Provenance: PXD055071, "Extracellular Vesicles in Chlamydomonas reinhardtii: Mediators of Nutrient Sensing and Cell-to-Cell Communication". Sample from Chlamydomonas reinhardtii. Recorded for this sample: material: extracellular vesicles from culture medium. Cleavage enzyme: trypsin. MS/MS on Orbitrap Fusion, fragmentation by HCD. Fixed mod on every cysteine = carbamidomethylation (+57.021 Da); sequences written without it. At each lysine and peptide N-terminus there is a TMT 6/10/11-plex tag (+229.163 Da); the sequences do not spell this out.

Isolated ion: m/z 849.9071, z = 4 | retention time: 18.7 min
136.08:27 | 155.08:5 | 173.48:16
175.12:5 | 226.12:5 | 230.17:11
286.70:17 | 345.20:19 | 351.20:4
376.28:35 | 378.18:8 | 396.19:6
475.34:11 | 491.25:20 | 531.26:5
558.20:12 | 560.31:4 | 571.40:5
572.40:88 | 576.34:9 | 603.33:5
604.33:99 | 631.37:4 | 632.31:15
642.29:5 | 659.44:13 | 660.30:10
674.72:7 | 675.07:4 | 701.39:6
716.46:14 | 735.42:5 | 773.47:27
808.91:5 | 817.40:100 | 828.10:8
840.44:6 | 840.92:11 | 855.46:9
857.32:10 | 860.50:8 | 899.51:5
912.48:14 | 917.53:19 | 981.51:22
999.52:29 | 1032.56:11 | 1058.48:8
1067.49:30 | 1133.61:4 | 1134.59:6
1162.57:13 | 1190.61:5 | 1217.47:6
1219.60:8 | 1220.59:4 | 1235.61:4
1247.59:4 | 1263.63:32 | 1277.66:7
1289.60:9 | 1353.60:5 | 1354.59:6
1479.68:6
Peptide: CTLPPGGSYTPGACGDGGGQSGTDGSGGSPVK (90%)
Modified residues: only the fixed ones
Calculated mass: 3395.5764 Da
Mass error: +6.7 ppm
Backbone bonds with an ion: 19 of 31
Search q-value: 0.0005
From protein: Kazal-like domain-containing protein (CHLRE_14g632450v5, A0A2K3CYT0)
Taxon: Chlamydomonas reinhardtii
Measured neutral mass: 3395.599 Da
Order not fixed by the main ion series: C1-T2, P5-G6, P11-Q20, S21-G22
Annotation: b3 (604.33), y3 (572.40), y1 (376.28), b10 (1263.63), y22++ (1067.49), b8 (999.52), y6 (773.47), imm Y (136.08), b8-H2O (981.51), b2 (491.25), y8 (917.53), y3++ (286.70), y5 (716.46), b7 (912.48), y4 (659.44), b9 (1162.57), int(PGACGD) (558.20), y2 (475.34), intact tag (230.17), y9 (1032.56), b6 (855.46), a3 (576.34), y22-H2O++ (1058.48), y7 (860.50), y12 (1277.66), b4 (701.39), int(PPGGS) (396.19), a9 (1134.59), int(PGA) (226.12), int(PG) (155.08), y10 (1133.61)